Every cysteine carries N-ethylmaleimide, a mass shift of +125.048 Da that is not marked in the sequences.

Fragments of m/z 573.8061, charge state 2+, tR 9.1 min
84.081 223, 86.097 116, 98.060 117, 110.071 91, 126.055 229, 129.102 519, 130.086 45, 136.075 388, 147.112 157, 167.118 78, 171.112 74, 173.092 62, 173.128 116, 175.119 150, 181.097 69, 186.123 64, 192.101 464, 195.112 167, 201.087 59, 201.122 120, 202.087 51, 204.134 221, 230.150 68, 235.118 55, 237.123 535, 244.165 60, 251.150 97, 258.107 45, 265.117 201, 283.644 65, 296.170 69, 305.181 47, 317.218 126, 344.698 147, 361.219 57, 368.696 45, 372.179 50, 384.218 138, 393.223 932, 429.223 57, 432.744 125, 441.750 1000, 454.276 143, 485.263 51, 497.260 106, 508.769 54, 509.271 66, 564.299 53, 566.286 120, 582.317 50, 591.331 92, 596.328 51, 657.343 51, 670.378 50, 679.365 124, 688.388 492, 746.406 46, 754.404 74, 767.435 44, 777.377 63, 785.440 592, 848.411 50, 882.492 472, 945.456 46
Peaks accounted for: {"147.112": "y1 +K", "204.134": "y2 +G", "317.218": "y3 +L", "454.276": "y4 +H", "591.331": "y5 +H", "296.170": "y5^2", "688.388": "y6 +P", "344.698": "y6^2", "785.440": "y7 +P", "393.223": "y7^2", "882.492": "y8 +P", "441.750": "y8^2", "265.117": "b2 +YT", "129.102": "y1-H2O", "130.086": "y1-NH3", "186.123": "y2-H2O", "237.123": "a2", "167.118": "internal-PP-CO", "171.112": "internal-LG", "195.112": "internal-PP", "235.118": "internal-PH", "251.150": "internal-HL", "372.179": "internal-PHH", "429.223": "internal-PPPH", "485.263": "internal-PHHL", "566.286": "internal-PPPHH", "582.317": "internal-PPHHL", "679.365": "internal-PPPHHL", "84.081": "imm(K-NH3)", "86.097": "imm(L/I)", "110.071": "imm(H)", "136.075": "imm(Y)"}
Matches:
#1 YTPPPHHLGK (99%)
Modifications: none
Bonds covered: 8 of 9
Stretches of unproven order: Y1-T2

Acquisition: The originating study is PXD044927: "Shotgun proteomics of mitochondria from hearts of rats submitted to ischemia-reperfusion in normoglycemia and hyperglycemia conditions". In terms of species, the sample is from Rattus norvegicus. The sample: material: cardiac mitochondria; treatment: ex vivo ischemia-reperfusion; medium: hyperglycemic Krebs-Henseleit buffer. enzyme=trypsin. The experiment used Q Exactive HF as its mass spectrometer.